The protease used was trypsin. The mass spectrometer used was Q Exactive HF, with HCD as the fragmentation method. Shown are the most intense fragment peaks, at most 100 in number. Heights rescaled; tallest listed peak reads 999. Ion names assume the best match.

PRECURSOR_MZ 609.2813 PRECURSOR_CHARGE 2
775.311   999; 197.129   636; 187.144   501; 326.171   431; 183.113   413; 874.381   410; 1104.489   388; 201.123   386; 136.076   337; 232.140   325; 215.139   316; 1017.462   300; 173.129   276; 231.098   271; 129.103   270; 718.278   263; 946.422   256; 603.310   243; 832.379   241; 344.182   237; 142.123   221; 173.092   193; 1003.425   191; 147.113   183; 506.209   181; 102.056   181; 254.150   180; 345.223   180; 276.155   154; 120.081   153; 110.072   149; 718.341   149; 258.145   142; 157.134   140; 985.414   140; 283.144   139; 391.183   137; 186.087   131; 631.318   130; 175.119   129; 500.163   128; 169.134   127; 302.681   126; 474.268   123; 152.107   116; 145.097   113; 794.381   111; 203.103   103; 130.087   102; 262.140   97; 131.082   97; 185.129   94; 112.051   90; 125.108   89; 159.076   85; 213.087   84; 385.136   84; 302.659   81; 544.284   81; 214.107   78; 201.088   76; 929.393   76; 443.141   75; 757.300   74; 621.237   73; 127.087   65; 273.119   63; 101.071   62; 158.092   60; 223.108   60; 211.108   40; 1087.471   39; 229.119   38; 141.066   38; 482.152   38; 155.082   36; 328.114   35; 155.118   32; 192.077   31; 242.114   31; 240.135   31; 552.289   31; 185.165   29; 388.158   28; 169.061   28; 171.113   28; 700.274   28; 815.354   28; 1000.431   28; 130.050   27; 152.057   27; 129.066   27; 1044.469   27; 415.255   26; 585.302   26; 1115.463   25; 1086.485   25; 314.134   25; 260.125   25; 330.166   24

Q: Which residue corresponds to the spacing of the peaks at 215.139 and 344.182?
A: With a residue mass of 129.043, glutamate (E) matches the gap of 129.043.

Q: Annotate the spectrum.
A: y1 (147.113), y2 (276.155), y3 (391.183), y4 (506.209), y5 (621.237), y7 (775.311), y7^2 (388.158), y8 (874.381), y9 (1003.425), b2 (215.139), b3 (344.182), y1-H2O (129.103), y1-NH3 (130.087), y2-H2O (258.145), y6-H2O (700.274), y7-H2O (757.300), y9-H2O (985.414), b2-H2O (197.129), b3-H2O (326.171), a2 (187.144), internal-VGP (254.150), internal-PDD (328.114), internal-TEV (330.166), internal-GPDD (385.136), internal-PDDD (443.141), Imm-E (102.056)

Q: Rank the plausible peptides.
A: LTEVGPDDDEK
How sure: confident, 99%